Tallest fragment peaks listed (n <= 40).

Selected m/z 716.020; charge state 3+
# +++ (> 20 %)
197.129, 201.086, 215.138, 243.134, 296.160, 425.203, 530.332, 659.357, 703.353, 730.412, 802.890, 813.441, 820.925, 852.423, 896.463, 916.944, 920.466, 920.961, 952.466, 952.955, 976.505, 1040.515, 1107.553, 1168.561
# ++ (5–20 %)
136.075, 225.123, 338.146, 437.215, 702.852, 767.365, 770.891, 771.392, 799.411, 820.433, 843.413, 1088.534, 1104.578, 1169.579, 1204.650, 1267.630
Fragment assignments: 136.075 -> Y immonium, 201.086 -> int. AE, 215.138 -> a2, 225.123 -> b2-H2O, 243.134 -> b2, 296.160 -> b3-H2O, 338.146 -> int. AEH, 425.203 -> b4-H2O, 437.215 -> int. VAEH, 530.332 -> y4, 702.852 -> y11^2, 703.353 -> y11^2 13C, 730.412 -> y6, 767.365 -> y12^2, 770.891 -> y13-CH4SO^2, 771.392 -> y13-CH4SO^2 13C, 802.890 -> y13^2, 813.441 -> y7-CH4SO, 843.413 -> y14-H2O^2, 852.423 -> y14^2, 916.944 -> y15^2, 920.466 -> y16-CH4SO^2, 920.961 -> y16-CH4SO^2 13C, 952.466 -> y16^2, 976.505 -> y8-CH4SO, 1040.515 -> y8, 1088.534 -> b10-H2O, 1168.561 -> y9, 1267.630 -> y10
Possible sequences:
1. ELAEVAEHVQYM[Oxidation]AELIER (99%)
PTMs: oxidation on M12 | Share of listed intensity explained: 78% | Cleavages seen: 11 of 17 | Measured neutral mass: 2145.038 Da

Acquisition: In terms of species, the sample is from Homo sapiens. Proteolysis: trypsin. Fragmentation was done with HCD.